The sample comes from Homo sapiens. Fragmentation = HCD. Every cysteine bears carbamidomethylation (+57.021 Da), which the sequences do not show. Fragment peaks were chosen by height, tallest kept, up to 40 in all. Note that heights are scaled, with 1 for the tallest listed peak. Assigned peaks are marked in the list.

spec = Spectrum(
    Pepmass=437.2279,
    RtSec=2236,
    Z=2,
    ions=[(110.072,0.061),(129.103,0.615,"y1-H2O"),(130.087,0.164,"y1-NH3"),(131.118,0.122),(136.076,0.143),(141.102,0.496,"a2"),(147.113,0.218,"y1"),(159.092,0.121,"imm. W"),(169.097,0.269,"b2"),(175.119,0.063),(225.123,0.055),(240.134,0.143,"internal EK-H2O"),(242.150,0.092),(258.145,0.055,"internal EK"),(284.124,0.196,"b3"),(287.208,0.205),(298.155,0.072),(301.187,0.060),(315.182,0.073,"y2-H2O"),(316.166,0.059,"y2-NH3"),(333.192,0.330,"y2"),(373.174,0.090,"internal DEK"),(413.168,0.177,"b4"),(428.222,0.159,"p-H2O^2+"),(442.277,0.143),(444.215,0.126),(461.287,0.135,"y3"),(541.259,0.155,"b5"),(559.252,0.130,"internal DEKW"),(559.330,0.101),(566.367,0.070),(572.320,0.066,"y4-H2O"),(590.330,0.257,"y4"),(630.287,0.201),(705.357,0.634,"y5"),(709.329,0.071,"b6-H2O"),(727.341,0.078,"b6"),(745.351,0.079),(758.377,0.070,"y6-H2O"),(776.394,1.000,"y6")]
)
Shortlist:
  PADEKWK	99%
PTMs: none | Elemental formula: C40H60N10O12 | Share of listed intensity explained: 78% | Bond coverage: 6 of 6 | Protein match: Alsin (ALS2, Q96Q42) | Species: Homo sapiens | Neutral mass: 872.441 Da